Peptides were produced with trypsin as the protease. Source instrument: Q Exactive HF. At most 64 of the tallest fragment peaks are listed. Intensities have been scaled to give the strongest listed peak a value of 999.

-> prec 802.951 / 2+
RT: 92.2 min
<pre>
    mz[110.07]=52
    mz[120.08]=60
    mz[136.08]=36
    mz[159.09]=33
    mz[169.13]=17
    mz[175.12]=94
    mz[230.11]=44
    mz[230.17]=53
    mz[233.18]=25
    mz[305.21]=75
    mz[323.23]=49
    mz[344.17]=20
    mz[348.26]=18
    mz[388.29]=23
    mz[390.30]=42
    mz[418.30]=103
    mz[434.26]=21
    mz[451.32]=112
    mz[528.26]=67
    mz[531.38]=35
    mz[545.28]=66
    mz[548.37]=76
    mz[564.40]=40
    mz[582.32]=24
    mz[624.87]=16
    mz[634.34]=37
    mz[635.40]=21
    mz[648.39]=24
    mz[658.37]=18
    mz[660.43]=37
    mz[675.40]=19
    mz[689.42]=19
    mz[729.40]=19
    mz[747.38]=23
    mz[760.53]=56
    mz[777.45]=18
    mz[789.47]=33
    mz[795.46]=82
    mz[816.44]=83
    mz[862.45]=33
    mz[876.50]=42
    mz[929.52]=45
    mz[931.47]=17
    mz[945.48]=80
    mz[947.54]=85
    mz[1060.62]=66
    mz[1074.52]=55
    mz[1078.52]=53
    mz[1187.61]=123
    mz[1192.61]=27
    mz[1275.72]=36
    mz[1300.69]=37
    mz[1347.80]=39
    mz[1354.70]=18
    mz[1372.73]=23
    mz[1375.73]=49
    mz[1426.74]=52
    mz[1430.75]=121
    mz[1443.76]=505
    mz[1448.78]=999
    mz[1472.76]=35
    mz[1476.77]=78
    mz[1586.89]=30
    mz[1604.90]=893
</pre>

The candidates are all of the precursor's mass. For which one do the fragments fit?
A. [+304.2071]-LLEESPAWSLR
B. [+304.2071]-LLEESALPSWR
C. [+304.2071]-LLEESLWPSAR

(B)
b and y ions matched in the spectrum: 11 for A, 15 for B and 11 for C.

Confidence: 99%
Marked peaks:
imm W: 159.09
y1: 175.12
cleaved tag: 305.21
y2-NH3: 344.17
a1: 390.30
b1: 418.30
y4-NH3: 528.26
b2: 531.38
y4: 545.28
y5: 658.37
b3: 660.43
y6: 729.40
b4: 789.47
y7: 816.44
b5: 876.50
b6-H2O: 929.52
y8: 945.48
b6: 947.54
b7: 1060.62
y9: 1074.52
y10: 1187.61
precursor: 1604.90